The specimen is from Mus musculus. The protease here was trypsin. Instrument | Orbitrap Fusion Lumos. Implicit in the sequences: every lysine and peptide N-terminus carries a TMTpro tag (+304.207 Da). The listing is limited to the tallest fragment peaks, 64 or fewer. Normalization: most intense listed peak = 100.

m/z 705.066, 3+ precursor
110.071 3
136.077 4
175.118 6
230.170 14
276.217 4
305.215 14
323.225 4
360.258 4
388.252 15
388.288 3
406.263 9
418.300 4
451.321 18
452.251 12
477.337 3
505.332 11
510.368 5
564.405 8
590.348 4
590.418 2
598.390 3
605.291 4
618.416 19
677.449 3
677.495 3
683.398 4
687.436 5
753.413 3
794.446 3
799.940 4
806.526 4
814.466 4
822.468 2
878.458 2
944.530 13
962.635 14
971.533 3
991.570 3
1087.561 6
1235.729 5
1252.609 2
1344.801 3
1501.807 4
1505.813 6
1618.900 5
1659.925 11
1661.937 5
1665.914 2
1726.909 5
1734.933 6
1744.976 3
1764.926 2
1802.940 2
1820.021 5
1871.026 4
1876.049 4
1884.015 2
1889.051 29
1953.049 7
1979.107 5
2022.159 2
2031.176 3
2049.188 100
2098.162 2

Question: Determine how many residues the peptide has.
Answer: Its length is 13 residues.

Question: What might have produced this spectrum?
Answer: M(+15.99)PLSEASDRELLK 0.99

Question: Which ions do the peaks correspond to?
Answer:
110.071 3 unassigned
136.077 4 unassigned
175.118 6 unassigned
230.170 14 unassigned
276.217 4 unassigned
305.215 14 cleaved tag
323.225 4 unassigned
360.258 4 unassigned
388.252 15 unassigned
388.288 3 unassigned
406.263 9 unassigned
418.300 4 unassigned
451.321 18 y1
452.251 12 b1
477.337 3 unassigned
505.332 11 unassigned
510.368 5 unassigned
564.405 8 y2
590.348 4 unassigned
590.418 2 unassigned
598.390 3 b3-CH4SO
605.291 4 unassigned
618.416 19 unassigned
677.449 3 unassigned
677.495 3 y3
683.398 4 unassigned
687.436 5 unassigned
753.413 3 unassigned
794.446 3 unassigned
799.940 4 unassigned
806.526 4 y4
814.466 4 b5-CH4SO
822.468 2 y12-H2O^2+
878.458 2 b5
944.530 13 unassigned
962.635 14 y5
971.533 3 unassigned
991.570 3 unassigned
1087.561 6 b8-CH4SO
1235.729 5 y8
1252.609 2 unassigned
1344.801 3 unassigned
1501.807 4 unassigned
1505.813 6 unassigned
1618.900 5 unassigned
1659.925 11 unassigned
1661.937 5 y12
1665.914 2 unassigned
1726.909 5 unassigned
1734.933 6 unassigned
1744.976 3 unassigned
1764.926 2 unassigned
1802.940 2 unassigned
1820.021 5 unassigned
1871.026 4 unassigned
1876.049 4 unassigned
1884.015 2 unassigned
1889.051 29 unassigned
1953.049 7 unassigned
1979.107 5 unassigned
2022.159 2 unassigned
2031.176 3 unassigned
2049.188 100 unassigned
2098.162 2 unassigned

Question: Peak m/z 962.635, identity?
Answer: You are looking at y5 at m/z 962.635, which corresponds to the last 5 residues (RELLK), charge 1+.

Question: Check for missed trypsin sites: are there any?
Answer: 1; cleavage was missed after R9.